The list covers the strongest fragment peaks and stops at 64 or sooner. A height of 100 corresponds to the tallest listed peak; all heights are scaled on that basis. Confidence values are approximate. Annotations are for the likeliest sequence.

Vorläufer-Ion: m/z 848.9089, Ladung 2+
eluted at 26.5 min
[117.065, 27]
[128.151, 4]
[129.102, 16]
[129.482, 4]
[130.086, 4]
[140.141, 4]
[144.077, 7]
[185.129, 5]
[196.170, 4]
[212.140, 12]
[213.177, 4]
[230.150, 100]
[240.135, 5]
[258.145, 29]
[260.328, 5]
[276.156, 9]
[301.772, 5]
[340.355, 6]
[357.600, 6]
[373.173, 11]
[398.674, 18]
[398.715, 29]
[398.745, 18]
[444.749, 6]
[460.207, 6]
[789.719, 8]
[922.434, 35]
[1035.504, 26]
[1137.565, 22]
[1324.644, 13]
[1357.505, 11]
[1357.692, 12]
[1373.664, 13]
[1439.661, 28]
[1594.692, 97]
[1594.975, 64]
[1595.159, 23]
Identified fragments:
y2 +EK 276.156
y7 922.434
y11 1324.644
y12 +D 1439.661
b2 +(cam)-SL 258.145
b3 +D 373.173
b4 +S 460.207
y1-18 129.102
y1-17 130.086
b2-18 240.135
a1 117.065
a2 230.150
Proposed sequence: (cam)-SLDSTTLC(cam)TQKEEK
Reliability: long shot, 35%
Observed mass: 1695.803 Da

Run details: The biological material was derived from Schistosoma mansoni. Recorded for this sample: material: esophageal fragment; time: adult, 45 days after mouse infection. The enzyme used for digestion was trypsin.